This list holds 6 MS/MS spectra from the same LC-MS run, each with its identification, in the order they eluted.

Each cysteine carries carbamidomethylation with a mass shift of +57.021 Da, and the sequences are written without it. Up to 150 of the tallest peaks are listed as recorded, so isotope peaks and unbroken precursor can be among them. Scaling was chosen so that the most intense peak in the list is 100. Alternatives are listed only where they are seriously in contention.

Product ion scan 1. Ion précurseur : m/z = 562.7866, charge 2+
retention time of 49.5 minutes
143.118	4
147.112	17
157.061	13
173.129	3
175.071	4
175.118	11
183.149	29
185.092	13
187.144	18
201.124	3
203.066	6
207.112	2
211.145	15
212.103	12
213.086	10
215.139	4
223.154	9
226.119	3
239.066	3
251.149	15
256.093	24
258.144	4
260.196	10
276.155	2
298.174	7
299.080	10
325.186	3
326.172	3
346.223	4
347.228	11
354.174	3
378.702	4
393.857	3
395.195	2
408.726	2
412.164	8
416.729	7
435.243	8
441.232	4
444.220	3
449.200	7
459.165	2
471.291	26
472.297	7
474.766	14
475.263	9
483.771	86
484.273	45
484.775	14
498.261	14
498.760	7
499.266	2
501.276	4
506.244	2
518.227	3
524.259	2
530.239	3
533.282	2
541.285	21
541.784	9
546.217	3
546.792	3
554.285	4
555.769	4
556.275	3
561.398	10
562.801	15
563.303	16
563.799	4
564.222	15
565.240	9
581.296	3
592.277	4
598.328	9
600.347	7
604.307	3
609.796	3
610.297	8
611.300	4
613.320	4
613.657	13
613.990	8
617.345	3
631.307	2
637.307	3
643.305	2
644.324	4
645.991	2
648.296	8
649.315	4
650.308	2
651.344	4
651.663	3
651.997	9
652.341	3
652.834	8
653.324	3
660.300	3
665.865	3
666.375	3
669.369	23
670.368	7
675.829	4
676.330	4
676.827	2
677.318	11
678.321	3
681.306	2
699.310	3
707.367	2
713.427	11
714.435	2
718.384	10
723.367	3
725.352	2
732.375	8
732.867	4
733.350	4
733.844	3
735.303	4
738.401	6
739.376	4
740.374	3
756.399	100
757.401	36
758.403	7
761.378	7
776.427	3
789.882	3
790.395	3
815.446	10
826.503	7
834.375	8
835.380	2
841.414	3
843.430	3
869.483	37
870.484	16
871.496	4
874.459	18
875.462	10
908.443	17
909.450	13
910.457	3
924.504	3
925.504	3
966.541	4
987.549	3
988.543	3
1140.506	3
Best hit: [+43.0058]-DPLSANHSLK, probability 99%
Precursor error: -3.1 ppm; Matched intensity: 39%; Protein match: Serine/threonine-protein kinase PAK 2 (PAK2, Q13177); Organism: Homo sapiens; Measured neutral mass: 1123.559 Da
Annotated peaks: 147.11 y1, 260.20 y2, 347.23 y3, 598.33 y5, 669.37 y6, 756.40 y7, 378.70 y7++, 869.48 y8, 435.24 y8++, 966.54 y9, 483.77 y9++, 256.09 b2, 739.38 y7-NH3, 474.77 y9-H2O++, 298.17 internal-PLS, 475.26 y9-H2O++ M+1, 484.27 y9++ M+1, 484.78 y9++ M+2, 670.37 y6 M+1, 740.37 y7-NH3 M+1, 757.40 y7 M+1, 758.40 y7 M+2, 870.48 y8 M+1

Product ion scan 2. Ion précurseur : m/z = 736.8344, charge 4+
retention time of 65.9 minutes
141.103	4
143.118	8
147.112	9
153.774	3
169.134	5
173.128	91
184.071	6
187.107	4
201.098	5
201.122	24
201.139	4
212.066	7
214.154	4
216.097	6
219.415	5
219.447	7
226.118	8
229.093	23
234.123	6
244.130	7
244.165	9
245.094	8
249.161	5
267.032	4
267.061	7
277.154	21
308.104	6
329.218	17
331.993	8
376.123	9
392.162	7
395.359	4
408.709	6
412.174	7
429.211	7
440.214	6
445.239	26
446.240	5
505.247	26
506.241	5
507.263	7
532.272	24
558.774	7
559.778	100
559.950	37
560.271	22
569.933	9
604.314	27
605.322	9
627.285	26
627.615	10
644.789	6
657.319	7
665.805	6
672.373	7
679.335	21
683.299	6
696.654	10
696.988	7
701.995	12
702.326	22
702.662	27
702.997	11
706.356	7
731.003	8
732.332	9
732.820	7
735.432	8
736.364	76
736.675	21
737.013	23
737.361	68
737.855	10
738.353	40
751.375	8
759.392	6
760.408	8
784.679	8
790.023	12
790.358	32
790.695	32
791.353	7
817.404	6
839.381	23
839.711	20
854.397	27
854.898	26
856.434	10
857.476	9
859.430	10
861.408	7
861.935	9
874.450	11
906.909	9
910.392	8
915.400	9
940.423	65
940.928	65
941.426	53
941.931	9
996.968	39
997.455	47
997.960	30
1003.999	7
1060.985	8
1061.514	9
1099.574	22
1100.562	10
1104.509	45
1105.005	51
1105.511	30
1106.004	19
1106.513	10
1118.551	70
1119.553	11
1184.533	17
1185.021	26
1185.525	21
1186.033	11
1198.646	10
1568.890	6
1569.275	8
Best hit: SLNNFCSQIGDDRPISYCHFSPNSK at M+1, probability 90%
Matched intensity: 38%; Protein match: U4/U6 small nuclear ribonucleoprotein Prp4 (PRPF4, O43172); Organism: Homo sapiens; Measured neutral mass: 2943.308 Da (M+1 peak)
Annotated peaks: 147.11 y1, 445.24 y4, 532.27 y5, 679.34 y6, 408.71 y7++, 854.40 y14++, 569.93 y14+++, 940.42 y16++, 627.29 y16+++, 996.97 y17++, 1060.99 y18++, 1104.51 y19++, 1184.53 y20++, 790.02 y20+++, 201.12 b2, 429.21 b4, 412.17 b4-NH3, 173.13 a2, 732.33 parent-NH3++++, 446.24 y4 M+1, 627.62 y16+++ M+1, 790.36 y20+++ M+1, 790.70 y20+++ M+2, 854.90 y14++ M+1, 940.93 y16++ M+1, 941.43 y16++ M+2, 941.93 y16++ M+3, 1105.01 y19++ M+1, 1105.51 y19++ M+2, 1106.00 y19++ M+3

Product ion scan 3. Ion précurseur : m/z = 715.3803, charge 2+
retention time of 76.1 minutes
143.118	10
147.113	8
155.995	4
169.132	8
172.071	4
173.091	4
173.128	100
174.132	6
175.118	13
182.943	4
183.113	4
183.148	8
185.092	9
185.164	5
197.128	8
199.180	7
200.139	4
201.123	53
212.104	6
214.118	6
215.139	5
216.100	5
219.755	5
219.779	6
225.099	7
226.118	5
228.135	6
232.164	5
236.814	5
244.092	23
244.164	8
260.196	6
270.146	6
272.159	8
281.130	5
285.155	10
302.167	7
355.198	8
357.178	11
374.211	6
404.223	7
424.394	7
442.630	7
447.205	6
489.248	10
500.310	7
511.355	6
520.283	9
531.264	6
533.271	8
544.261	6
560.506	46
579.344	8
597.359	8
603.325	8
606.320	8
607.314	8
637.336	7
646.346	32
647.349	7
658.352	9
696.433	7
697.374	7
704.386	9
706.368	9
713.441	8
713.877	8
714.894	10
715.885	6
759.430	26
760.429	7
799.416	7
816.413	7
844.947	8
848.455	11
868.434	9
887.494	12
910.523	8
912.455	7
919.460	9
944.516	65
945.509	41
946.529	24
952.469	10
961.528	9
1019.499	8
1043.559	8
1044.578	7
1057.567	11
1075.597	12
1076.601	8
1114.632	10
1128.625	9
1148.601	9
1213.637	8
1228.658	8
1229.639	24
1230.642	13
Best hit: SIN[+0.9840]GLGQILETQR, probability 90%
Precursor error: -7.8 ppm; Matched intensity: 37%; Measured neutral mass: 1428.746 Da
Annotated peaks: 175.12 y1, 404.22 y3, 533.27 y4, 646.35 y5, 759.43 y6, 887.49 y7, 944.52 y8, 1114.63 y10, 1229.64 y11, 201.12 b2, 606.32 y11-H2O++, 183.11 b2-H2O, 173.13 a2, 706.37 parent-H2O++, 228.14 internal-GLG, 174.13 a2 M+1, 647.35 y5 M+1, 760.43 y6 M+1, 1230.64 y11 M+1

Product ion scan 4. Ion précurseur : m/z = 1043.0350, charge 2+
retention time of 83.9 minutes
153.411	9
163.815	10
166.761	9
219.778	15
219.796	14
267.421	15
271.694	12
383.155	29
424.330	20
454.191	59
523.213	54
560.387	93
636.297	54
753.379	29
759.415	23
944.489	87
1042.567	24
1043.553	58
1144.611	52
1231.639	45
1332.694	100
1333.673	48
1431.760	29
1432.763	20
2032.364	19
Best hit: [-17.0265]-QEAAASLVTSTVGQQNGSVVR, probability 90%
Precursor error: +2.7 ppm; Matched intensity: 63%; Protein match: Host cell factor 1 (HCFC1, P51610); Organism: Homo sapiens; Measured neutral mass: 2084.055 Da
Annotated peaks: 759.42 y7, 944.49 y9, 1144.61 y11, 1231.64 y12, 1332.69 y13, 1431.76 y14, 383.16 b4, 454.19 b5, 753.38 b8, 523.21 b6-H2O, 636.30 b7-H2O, 1432.76 y14 M+1

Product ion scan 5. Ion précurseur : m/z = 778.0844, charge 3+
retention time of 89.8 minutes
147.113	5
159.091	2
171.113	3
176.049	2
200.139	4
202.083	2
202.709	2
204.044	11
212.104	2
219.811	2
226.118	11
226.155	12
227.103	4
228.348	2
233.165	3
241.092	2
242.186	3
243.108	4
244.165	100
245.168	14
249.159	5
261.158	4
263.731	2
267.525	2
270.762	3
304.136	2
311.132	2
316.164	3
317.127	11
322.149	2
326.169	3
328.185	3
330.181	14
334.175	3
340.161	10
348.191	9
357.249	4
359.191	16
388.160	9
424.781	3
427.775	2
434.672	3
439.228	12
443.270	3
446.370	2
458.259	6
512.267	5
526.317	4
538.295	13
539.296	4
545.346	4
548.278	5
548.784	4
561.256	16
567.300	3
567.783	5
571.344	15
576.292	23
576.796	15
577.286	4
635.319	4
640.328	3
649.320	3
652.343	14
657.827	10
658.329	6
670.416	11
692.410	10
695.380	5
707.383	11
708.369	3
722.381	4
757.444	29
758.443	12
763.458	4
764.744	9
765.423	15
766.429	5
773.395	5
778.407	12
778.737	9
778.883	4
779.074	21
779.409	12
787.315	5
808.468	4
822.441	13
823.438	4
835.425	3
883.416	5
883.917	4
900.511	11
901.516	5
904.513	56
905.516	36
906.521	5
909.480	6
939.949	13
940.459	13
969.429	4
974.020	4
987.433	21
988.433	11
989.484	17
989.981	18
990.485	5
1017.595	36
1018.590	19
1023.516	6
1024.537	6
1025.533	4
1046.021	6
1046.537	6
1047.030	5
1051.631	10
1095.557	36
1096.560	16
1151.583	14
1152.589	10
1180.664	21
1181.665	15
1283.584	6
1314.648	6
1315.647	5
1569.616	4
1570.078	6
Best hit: TTHVVNLGSNQYLFSVIVDPK at M+1, probability 90%
Matched intensity: 57%; Protein match: NudC domain-containing protein 1 (NUDCD1, Q96RS6); Organism: Homo sapiens; Measured neutral mass: 2331.231 Da (M+1 peak)
Annotated peaks: 147.11 y1, 244.17 y2, 359.19 y3, 458.26 y4, 571.34 y5, 670.42 y6, 757.44 y7, 904.51 y8, 1017.60 y9, 1180.66 y10, 340.16 b3, 439.23 b4, 538.30 b5, 652.34 b6, 765.42 b7, 822.44 b8, 909.48 b9, 1023.52 b10, 512.27 b10++, 1151.58 b11, 576.29 b11++, 1314.65 b12, 657.83 b12++, 226.16 y2-H2O, 322.15 b3-H2O, 635.32 b6-NH3, 567.78 b11-NH3++, 649.32 b12-NH3++, 171.11 internal-LG, 202.08 internal-SN, 233.17 internal-LF-CO, 243.11 internal-NQ, 261.16 internal-LF, 316.16 internal-FSV-H2O, 328.19 internal-IVD, 330.18 internal-LFS-H2O, 334.18 internal-FSV, 348.19 internal-LFS, 245.17 y2 M+1, 539.30 b5 M+1, 576.80 b11++ M+1, 658.33 b12++ M+1, 758.44 y7 M+1, 766.43 b7 M+1, 823.44 b8 M+1, 905.52 y8 M+1, 906.52 y8 M+2, 1018.59 y9 M+1, 1152.59 b11 M+1, 1181.67 y10 M+1, 1315.65 b12 M+1

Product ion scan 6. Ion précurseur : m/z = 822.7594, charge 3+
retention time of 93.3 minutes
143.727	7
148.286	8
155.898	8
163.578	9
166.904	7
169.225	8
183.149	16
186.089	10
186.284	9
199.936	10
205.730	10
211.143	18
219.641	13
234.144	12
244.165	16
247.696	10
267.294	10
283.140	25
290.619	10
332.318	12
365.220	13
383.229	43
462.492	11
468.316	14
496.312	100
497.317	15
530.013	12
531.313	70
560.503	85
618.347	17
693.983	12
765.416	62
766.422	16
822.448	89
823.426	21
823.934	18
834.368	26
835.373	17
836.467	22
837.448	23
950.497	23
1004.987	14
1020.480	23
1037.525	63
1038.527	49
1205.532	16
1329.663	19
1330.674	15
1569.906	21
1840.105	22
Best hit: PLTALPFTTGSQDVSNAFSPSISK at M+1, probability 90%
Matched intensity: 49%; Protein match: SEC23-interacting protein (SEC23IP, Q9Y6Y8); Organism: Homo sapiens; Measured neutral mass: 2465.256 Da (M+1 peak)
Annotated peaks: 234.14 y2, 531.31 y5, 618.35 y6, 765.42 y7, 950.50 y9, 1037.53 y10, 211.14 b2, 383.23 b4, 496.31 b5, 1329.66 b13, 365.22 b4-H2O, 183.15 a2, 468.32 a5, 186.09 internal-NA, 497.32 b5 M+1, 766.42 y7 M+1, 1038.53 y10 M+1, 1330.67 b13 M+1

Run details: Sample source (organism): Homo sapiens. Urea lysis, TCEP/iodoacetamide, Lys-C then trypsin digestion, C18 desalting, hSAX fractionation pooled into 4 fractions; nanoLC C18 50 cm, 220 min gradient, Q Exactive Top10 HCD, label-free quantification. Experimental condition: strain: NB4; material: cells; medium: RPMI-1640; method: label-free nanoLC-MS/MS, Q Exactive, Top10 HCD. Proteins were cut into peptides with trypsin. Fragmentation = HCD.